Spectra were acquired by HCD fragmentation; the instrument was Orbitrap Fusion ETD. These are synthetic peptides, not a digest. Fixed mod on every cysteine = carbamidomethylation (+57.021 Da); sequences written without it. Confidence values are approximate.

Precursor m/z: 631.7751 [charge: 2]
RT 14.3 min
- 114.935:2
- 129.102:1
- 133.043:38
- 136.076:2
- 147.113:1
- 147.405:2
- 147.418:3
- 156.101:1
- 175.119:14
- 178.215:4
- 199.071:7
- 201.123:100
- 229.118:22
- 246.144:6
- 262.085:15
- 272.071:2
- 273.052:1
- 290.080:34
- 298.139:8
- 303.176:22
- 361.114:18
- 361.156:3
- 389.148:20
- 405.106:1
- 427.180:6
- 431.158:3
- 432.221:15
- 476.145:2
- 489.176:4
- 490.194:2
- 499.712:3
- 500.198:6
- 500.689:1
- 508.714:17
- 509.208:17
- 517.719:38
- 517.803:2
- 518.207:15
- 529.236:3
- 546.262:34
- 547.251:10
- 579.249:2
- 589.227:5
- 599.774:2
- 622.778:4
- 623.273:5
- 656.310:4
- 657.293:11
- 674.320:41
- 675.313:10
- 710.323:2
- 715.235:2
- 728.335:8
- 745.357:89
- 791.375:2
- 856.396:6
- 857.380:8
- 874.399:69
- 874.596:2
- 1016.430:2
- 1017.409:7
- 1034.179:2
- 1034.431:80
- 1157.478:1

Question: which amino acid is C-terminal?
Residue: arginine (R).

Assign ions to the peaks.
y1 175.12, y2 303.18, y3 432.22, y4 546.26, y5 674.32, y6 745.36, y7 874.40, y8 1034.43, y8^2 517.72, b2 229.12, b3 389.15, b5 589.23, y4-NH3 529.24, y5-H2O 656.31, y5-NH3 657.29, y6-NH3 728.34, y7-H2O 856.40, y7-NH3 857.38, y8-NH3 1017.41, y8-H2O^2 508.71, y8-NH3^2 509.21, a2 201.12, a3 361.16, CE-CO internal 262.09, CE-H2O internal 272.07, CE internal 290.08, CEA internal 361.11, CEAQ internal 489.18, imm C(cam) 133.04, y5 13C 675.31

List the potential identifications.
* DICEAQNEQR - 99%

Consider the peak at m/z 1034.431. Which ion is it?
m/z 1034.431 is identified as y8, representing the last 8 residues (CEAQNEQR), charge 1+.

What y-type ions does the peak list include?
y1, y2, y3, y4, y5, y6, y7 and y8.